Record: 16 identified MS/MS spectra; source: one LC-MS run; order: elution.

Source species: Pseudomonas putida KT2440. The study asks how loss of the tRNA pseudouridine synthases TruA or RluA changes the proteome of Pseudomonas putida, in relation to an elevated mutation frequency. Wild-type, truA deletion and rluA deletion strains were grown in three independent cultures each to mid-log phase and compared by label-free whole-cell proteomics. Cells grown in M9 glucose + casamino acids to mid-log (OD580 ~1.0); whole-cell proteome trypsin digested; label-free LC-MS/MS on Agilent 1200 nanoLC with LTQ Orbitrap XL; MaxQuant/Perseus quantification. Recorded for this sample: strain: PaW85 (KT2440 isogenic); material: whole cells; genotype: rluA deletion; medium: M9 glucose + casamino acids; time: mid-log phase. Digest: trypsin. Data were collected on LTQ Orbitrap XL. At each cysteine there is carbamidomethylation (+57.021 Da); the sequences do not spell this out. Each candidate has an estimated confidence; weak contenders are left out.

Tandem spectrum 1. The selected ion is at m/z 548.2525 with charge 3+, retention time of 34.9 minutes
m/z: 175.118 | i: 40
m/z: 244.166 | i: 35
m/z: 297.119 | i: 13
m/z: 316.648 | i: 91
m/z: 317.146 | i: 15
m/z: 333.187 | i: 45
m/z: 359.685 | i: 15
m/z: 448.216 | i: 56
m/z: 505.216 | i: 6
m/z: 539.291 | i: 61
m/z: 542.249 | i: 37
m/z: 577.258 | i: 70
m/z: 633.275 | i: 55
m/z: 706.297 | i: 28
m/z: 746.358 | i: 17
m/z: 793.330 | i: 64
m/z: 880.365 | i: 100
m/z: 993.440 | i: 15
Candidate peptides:
  QGQAHQISSEEDASR (99%)
Bonds covered: 8 of 14; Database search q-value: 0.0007; Precursor neutral mass: 1641.736 Da
Fragment matches: 880.365 y8, 316.648 b6-H2O++, 577.258 y5, 793.330 y7, 448.216 y4, 633.275 b6-NH3, 333.187 y3, 175.118 y1, 542.249 parent-H2O+++, 706.297 y6, 746.358 b7-NH3, 993.440 y9, 297.119 b3-NH3, 505.216 b5-NH3

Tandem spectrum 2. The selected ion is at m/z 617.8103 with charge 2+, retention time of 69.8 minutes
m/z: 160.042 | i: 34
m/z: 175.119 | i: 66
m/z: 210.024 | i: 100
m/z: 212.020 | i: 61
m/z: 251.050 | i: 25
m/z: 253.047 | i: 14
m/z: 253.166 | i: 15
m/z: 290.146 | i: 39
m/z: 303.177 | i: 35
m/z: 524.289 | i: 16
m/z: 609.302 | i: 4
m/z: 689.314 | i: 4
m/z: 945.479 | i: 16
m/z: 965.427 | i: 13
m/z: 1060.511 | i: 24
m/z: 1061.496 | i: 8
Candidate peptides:
  LRFEGNVEDR (90%)
Bonds covered: 4 of 9; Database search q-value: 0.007; Precursor neutral mass: 1233.606 Da
Fragment matches: 175.119 y1, 290.146 y2, 1060.511 b9, 945.479 b8, 253.166 b2-NH3, 965.427 y8, 689.314 y6, 609.302 parent-NH3++

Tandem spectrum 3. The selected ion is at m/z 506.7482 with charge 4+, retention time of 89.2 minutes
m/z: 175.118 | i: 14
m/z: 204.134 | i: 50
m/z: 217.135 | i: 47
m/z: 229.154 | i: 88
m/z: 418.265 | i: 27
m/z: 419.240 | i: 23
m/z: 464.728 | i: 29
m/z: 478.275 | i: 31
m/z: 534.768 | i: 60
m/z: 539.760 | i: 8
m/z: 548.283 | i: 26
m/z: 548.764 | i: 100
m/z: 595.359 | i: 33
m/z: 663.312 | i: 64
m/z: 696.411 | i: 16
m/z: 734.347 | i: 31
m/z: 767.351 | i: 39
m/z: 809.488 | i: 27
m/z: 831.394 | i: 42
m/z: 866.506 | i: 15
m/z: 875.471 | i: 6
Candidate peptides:
  HSSIKEEEGVPPADEMIR (90%)
Bonds covered: 7 of 17; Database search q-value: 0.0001; Precursor neutral mass: 2022.964 Da
Fragment matches: 548.764 b10++, 663.312 y5, 831.394 y7, 734.347 y6, 464.728 y8++, 548.283 y4, 419.240 y3, 175.118 y1, 539.760 b10-H2O++

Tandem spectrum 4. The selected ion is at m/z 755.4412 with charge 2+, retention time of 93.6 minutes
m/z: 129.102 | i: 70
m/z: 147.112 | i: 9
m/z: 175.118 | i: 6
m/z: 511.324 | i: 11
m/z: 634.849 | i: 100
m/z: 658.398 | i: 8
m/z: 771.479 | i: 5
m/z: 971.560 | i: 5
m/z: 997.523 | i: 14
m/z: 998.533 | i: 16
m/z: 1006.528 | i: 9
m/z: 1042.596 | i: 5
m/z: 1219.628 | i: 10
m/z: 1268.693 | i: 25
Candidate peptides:
  KLPEAEALAAVNKR (90%)
Bonds covered: 6 of 13; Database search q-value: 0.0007; Precursor neutral mass: 1508.868 Da
Fragment matches: 634.849 y12++, 1268.693 y12, 658.398 y6, 175.118 y1, 1042.596 y10, 971.560 y9, 771.479 y7

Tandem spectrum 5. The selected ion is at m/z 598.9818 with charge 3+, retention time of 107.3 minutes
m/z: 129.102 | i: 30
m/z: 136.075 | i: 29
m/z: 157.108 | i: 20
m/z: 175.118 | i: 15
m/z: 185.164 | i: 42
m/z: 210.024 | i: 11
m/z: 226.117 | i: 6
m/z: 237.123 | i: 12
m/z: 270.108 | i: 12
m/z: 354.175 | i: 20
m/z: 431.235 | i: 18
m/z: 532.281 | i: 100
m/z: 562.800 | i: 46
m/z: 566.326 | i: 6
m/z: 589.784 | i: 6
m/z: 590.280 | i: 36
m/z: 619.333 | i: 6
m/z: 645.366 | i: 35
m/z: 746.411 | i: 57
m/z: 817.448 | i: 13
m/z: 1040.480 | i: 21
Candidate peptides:
  VIGPAQPDEAATLTQQR (90%)
Bonds covered: 7 of 16; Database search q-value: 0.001; Precursor neutral mass: 1793.924 Da
Fragment matches: 532.281 y4, 746.411 y6, 185.164 a2, 645.366 y5, 157.108 y1-H2O, 354.175 int. GPAQ, 431.235 y3, 175.118 y1, 817.448 y7, 226.117 int. QP, 566.326 b6

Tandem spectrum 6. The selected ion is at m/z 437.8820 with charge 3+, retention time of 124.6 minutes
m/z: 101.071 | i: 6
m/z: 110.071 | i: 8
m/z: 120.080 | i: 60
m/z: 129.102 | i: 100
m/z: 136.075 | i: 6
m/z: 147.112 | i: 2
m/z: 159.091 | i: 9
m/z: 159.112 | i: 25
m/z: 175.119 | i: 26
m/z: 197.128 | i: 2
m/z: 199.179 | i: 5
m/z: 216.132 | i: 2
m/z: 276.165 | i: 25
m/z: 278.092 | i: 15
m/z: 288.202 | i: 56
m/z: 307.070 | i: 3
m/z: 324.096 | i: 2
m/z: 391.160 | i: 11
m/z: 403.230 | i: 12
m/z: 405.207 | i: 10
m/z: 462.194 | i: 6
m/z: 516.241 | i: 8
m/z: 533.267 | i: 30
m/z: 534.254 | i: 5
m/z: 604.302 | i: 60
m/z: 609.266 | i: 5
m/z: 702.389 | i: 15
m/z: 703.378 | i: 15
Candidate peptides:
  FGADAFVAQETR (99%)
Bonds covered: 8 of 11; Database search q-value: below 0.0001; Precursor neutral mass: 1310.624 Da
Fragment matches: 120.080 F immonium, 604.302 y5, 533.267 y4, 175.119 y1, 276.165 y2, 703.378 y6, 391.160 b4, 405.207 y3, 516.241 y4-NH3, 462.194 b5, 101.071 Q immonium, 609.266 b6

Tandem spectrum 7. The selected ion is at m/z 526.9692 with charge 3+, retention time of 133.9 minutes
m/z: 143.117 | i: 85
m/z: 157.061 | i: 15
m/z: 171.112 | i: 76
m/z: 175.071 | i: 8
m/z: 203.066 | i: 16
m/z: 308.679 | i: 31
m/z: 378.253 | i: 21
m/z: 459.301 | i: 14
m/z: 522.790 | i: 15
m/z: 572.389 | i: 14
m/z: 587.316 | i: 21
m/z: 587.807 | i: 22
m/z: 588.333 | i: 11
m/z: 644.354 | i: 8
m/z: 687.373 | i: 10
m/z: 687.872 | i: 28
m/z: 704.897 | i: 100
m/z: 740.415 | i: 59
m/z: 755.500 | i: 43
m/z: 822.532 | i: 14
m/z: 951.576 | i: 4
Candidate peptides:
  VASEQLEHLLGVRK (90%)
Bonds covered: 6 of 13; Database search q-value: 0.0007; Precursor neutral mass: 1577.886 Da
Fragment matches: 704.897 y12++, 143.117 a2, 171.112 b2, 740.415 y13++, 822.532 y7, 572.389 y5, 459.301 y4, 951.576 y8

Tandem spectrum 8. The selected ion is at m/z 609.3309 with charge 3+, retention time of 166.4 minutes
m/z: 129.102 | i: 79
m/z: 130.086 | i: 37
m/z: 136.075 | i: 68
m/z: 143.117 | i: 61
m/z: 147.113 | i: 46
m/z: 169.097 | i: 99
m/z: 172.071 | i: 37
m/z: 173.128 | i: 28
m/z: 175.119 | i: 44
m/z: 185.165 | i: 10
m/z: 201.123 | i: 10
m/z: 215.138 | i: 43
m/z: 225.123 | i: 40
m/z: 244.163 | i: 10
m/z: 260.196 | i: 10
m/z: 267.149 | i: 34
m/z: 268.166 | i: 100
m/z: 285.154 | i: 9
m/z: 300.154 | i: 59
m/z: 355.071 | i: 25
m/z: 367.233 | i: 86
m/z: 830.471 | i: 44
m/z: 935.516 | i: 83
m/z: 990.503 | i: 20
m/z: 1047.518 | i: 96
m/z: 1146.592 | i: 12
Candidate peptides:
  ELGIPAVVGCGNATQVLK (90%)
Bonds covered: 8 of 17; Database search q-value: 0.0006; Precursor neutral mass: 1824.971 Da
Fragment matches: 268.166 int. GIP, 1047.518 y10, 367.233 int. PAVV, 129.102 y1-H2O, 300.154 b3, 147.113 y1, 830.471 y8, 215.138 a2, 225.123 b2-H2O, 130.086 y1-NH3, 990.503 y9, 1146.592 y11, 260.196 y2, 244.163 y4++

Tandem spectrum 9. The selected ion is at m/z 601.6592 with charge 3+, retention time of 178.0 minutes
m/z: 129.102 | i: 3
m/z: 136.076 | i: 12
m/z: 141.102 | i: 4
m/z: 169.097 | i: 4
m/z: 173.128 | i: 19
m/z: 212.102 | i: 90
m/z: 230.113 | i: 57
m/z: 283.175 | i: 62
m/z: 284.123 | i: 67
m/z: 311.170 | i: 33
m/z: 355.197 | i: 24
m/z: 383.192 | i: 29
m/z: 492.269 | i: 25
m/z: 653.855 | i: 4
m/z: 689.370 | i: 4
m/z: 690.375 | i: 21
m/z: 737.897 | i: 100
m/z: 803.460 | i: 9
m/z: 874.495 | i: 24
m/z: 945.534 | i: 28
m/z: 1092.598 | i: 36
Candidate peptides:
  GATVPADVFAAIKENATK (99%)
Bonds covered: 9 of 17; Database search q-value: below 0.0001; Precursor neutral mass: 1801.956 Da
Fragment matches: 737.897 y14++, 212.102 b3-H2O, 284.123 int. PAD, 230.113 b3, 1092.598 y10, 311.170 b4-H2O, 383.192 int. VPAD, 945.534 y9, 874.495 y8, 690.375 y6, 803.460 y7, 653.855 y12++, 141.102 int. PA-CO, 689.370 y13++, 169.097 int. PA, 129.102 y1-H2O

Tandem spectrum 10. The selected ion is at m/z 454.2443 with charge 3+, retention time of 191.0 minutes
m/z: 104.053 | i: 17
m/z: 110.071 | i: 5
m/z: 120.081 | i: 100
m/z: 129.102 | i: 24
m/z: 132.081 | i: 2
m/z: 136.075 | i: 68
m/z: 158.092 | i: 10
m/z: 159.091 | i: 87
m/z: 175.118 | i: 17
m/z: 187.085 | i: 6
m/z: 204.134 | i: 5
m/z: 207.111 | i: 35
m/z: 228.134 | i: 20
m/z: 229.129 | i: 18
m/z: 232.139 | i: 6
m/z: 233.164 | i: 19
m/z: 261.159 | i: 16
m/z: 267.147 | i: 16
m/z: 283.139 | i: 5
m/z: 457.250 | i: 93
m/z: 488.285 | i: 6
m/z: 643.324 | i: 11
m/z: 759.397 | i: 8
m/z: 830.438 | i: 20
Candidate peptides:
  FLVQVMWPQGR (99%)
Bonds covered: 6 of 10; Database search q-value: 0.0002; Precursor neutral mass: 1359.711 Da
Fragment matches: 120.081 F immonium, 457.250 y4, 159.091 W immonium, 228.134 int. VQ, 233.164 a2, 229.129 y4++, 104.053 M immonium, 175.118 y1, 261.159 b2, 643.324 y5, 158.092 y1-NH3, 232.139 y2, 488.285 b4, 283.139 int. PQG

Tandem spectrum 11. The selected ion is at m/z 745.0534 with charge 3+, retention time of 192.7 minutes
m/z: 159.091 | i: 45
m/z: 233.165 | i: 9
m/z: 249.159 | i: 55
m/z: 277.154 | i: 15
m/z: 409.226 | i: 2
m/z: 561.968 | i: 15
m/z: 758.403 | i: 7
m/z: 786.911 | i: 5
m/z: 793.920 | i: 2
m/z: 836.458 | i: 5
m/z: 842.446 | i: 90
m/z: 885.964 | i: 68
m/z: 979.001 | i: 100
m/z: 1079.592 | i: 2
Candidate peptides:
  YLWSPAAQEIAANNYLRPR (90%)
Bonds covered: 5 of 18; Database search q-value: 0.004; Precursor neutral mass: 2232.138 Da
Fragment matches: 979.001 y17++, 842.446 y15++, 885.964 y16++, 249.159 a2, 159.091 W immonium, 277.154 b2, 758.403 y13++, 793.920 y14++

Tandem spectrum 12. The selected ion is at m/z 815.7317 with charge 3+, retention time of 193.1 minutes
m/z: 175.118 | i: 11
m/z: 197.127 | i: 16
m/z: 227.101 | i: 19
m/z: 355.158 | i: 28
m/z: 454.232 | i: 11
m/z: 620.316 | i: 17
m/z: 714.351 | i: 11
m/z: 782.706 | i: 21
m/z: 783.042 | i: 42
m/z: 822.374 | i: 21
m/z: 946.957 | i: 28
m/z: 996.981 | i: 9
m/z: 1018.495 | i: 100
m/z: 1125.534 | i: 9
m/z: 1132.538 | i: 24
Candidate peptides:
  VPEQVFTEVFHNPVSDGSGMIR (90%)
Bonds covered: 9 of 21; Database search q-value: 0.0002; Precursor neutral mass: 2444.173 Da
Fragment matches: 1018.495 y10, 783.042 y21+++ 13C, 355.158 int. PEQ, 946.957 y17++, 1132.538 y11, 782.706 y21+++, 822.374 y8, 227.101 int. PE, 620.316 y6, 197.127 b2, 454.232 b4, 714.351 b12++, 175.118 y1

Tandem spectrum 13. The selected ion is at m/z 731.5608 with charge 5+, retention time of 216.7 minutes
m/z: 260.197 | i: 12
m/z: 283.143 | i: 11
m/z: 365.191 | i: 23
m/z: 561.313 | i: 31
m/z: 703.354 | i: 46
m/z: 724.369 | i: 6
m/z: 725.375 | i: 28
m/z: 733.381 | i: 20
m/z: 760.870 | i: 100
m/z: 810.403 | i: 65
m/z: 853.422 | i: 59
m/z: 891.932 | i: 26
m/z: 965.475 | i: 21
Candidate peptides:
  GHGIPVYELNSVSELEFYVDGADESDAHLHLIK (90%)
Bonds covered: 10 of 32; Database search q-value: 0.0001; Precursor neutral mass: 3652.768 Da
Fragment matches: 760.870 y14++, 810.403 y15++, 853.422 b8, 703.354 y13++, 561.313 b6, 891.932 y16++, 365.191 b4, 965.475 y17++, 260.197 y2, 724.369 b7

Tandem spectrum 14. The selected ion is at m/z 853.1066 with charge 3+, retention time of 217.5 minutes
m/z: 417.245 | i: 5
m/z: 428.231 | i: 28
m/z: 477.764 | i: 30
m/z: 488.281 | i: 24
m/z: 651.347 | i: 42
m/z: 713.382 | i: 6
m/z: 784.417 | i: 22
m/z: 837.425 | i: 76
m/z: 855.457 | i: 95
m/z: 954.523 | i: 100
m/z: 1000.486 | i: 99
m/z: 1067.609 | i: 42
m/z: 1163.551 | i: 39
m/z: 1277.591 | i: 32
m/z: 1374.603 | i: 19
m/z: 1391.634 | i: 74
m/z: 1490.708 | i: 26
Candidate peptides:
  AVEKGEVAAVLVNNYYWYALER (99%)
Bonds covered: 13 of 21; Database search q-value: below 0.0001; Precursor neutral mass: 2556.298 Da
Fragment matches: 954.523 b10, 1000.486 y7, 855.457 b9, 837.425 y6, 1391.634 y10, 1067.609 b11, 651.347 y5, 1163.551 y8, 1277.591 y9, 477.764 b10++, 428.231 b9++, 1490.708 y11, 488.281 y4, 784.417 b8, 1374.603 y10-NH3, 713.382 b7, 417.245 y3

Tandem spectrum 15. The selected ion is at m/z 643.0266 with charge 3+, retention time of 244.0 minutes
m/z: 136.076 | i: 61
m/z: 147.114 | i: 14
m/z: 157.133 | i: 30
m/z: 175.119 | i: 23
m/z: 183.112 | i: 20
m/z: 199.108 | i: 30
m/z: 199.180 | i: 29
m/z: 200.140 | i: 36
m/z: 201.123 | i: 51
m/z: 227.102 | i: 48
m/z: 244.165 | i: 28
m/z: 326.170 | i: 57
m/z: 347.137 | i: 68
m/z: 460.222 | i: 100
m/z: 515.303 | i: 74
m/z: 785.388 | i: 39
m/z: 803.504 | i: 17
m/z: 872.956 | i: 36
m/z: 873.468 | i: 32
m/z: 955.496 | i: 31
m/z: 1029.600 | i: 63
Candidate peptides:
  M(+15.99)QAIPLDIPEVVLFTPK (90%)
Bonds covered: 7 of 16; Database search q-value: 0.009; Precursor neutral mass: 1926.058 Da
Fragment matches: 460.222 b4, 515.303 y9++, 347.137 b3, 1029.600 y9, 326.170 int. PLD, 227.102 int. PE, 785.388 b7, 199.108 int. TP, 244.165 y2, 803.504 y7, 147.114 y1

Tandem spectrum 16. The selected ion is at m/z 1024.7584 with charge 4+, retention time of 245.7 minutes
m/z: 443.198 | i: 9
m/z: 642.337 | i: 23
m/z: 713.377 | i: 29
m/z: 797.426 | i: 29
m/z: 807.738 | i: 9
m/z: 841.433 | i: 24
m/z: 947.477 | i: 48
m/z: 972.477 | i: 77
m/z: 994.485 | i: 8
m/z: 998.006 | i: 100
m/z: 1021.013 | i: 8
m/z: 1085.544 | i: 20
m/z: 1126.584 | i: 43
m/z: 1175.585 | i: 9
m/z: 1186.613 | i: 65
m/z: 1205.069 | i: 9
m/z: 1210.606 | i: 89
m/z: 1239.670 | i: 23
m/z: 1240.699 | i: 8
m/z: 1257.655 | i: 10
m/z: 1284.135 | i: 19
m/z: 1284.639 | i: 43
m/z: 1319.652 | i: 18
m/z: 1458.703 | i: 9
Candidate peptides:
  RGNDGALILTDLPFMAHATPEQAFANSATLMQAGAHMVK (90%)
Bonds covered: 16 of 38; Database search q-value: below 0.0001; Precursor neutral mass: 4095.004 Da
Fragment matches: 998.006 b19++, 1210.606 b23++, 972.477 y9, 1186.613 y11, 947.477 b18++, 1126.584 b11, 1284.639 b24++ 13C, 797.426 b8, 713.377 y7, 841.433 y8, 642.337 y6, 1239.670 b12, 1085.544 y10, 1284.135 b24++, 1319.652 b25++, 1257.655 y12, 1458.703 y14, 443.198 b4, 994.485 y19-NH3++